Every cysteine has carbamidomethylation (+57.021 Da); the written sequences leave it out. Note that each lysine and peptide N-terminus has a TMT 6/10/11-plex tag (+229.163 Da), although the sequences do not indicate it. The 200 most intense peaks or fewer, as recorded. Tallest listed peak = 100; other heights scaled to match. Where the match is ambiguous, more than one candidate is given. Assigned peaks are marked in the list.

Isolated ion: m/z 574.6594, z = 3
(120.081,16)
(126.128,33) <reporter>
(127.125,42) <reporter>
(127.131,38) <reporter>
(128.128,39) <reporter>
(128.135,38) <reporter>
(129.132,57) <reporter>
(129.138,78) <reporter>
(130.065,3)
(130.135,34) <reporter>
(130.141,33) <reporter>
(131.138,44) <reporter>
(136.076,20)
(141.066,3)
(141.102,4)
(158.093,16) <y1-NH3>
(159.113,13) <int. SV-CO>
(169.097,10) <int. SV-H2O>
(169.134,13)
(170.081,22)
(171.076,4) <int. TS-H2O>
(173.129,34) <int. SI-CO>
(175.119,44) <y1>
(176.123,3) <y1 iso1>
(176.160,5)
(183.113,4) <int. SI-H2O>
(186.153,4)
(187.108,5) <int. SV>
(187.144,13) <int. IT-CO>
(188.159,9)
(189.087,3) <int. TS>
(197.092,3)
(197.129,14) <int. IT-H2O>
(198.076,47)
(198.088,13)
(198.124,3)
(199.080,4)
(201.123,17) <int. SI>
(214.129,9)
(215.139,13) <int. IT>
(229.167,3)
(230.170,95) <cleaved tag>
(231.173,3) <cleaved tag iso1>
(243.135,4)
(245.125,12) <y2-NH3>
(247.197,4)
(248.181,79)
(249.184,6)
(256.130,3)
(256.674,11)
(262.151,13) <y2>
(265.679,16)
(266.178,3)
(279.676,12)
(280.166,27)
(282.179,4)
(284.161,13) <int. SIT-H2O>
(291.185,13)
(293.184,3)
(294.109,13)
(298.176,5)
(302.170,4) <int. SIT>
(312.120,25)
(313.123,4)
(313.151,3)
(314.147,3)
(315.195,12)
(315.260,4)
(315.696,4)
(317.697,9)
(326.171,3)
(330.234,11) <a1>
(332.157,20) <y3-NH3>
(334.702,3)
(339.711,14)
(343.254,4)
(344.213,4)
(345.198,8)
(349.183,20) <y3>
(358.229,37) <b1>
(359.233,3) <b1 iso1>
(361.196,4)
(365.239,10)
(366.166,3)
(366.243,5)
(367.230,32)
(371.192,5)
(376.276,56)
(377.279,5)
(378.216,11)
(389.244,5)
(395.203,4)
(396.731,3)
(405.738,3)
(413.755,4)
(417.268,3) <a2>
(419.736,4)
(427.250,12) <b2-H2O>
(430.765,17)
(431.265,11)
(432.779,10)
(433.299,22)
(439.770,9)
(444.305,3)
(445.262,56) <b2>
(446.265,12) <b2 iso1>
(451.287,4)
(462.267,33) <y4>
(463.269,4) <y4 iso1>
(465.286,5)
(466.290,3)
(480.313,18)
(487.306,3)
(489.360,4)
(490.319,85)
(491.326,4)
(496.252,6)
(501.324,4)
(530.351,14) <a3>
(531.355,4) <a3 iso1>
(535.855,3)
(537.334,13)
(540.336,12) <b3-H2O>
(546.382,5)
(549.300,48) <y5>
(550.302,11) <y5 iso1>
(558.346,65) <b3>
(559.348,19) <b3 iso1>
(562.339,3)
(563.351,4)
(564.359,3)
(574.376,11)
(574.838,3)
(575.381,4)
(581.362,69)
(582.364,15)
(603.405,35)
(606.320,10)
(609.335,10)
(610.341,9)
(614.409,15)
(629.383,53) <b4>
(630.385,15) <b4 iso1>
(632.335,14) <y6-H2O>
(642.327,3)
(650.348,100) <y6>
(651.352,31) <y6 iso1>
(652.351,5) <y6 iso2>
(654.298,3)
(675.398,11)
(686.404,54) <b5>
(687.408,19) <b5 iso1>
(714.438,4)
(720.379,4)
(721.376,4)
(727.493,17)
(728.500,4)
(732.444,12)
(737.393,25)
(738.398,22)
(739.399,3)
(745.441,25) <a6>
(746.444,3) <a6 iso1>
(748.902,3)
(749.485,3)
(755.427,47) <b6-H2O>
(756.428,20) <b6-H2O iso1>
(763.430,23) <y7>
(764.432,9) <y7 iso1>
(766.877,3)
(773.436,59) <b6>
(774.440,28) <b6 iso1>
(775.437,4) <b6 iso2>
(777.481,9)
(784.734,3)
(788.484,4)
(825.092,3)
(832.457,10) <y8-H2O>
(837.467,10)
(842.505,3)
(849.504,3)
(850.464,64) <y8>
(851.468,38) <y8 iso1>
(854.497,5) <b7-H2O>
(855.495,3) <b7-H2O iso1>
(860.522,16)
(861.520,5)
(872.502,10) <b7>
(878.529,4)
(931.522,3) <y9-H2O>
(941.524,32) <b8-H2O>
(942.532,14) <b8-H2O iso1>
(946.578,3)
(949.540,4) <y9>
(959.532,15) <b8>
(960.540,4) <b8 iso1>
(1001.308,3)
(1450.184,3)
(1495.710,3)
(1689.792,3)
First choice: QSIAGSVSITSLSSR
Probability: 99%
Formula: C69[13C]4H129N20[15N]O26
Calculated mass: 1720.9522 Da
Explained intensity: 60%
Cleavages seen: 14 of 14
Protein match: Uncharacterized protein FLJ45252 (Q6ZSR9)
Residues: 318-332
Protein's organism: Homo sapiens
Precursor neutral mass: 1720.956 Da
Another precursor seems to contribute: HLTPVTLELGGK/3 at m/z 575.02, with 376.276: y1, 433.299: y2, 480.313: b2, 490.319: y3, 581.362: b3, 603.405: y4, 732.444: y5, 777.481: b5, 878.529: b6, 946.578: y7

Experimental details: The sample material stems from Homo sapiens. Proteolysis: trypsin. Fragmentation was carried out by HCD, with Q Exactive as the instrument.